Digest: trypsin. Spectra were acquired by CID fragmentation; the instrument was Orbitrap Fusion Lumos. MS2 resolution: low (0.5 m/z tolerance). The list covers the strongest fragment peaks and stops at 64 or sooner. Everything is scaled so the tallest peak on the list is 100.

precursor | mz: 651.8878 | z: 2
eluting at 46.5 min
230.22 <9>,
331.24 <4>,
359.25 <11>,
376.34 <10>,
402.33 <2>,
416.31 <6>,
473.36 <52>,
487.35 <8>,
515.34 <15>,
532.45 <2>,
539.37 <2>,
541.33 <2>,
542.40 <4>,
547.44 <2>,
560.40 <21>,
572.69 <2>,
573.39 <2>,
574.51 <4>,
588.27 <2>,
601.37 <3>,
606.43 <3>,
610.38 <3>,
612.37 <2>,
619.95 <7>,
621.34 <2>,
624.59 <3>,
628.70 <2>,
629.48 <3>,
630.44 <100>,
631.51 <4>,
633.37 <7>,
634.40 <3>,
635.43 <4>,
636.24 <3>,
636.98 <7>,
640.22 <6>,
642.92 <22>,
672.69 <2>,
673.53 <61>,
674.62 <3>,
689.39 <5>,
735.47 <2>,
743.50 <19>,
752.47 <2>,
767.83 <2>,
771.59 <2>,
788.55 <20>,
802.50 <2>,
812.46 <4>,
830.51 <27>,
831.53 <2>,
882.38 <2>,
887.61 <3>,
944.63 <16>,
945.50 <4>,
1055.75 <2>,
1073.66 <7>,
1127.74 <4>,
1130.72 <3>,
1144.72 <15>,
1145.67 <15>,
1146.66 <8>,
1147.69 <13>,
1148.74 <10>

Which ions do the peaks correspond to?
473.36	y2
830.51	b6
642.92	prec-H2O++
560.40	a4
944.63	y7
359.25	b1
376.34	y1
487.35	b3
416.31	b2
331.24	a1
812.46	b6-H2O
945.50	y7 isotope
887.61	y6
831.53	b6 isotope

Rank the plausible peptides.
* [TMT6plex]-EGATLEPK[TMT6plex]: good

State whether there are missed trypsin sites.
Missed cleavages: none.

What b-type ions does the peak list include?
b1, b2, b3 and b6.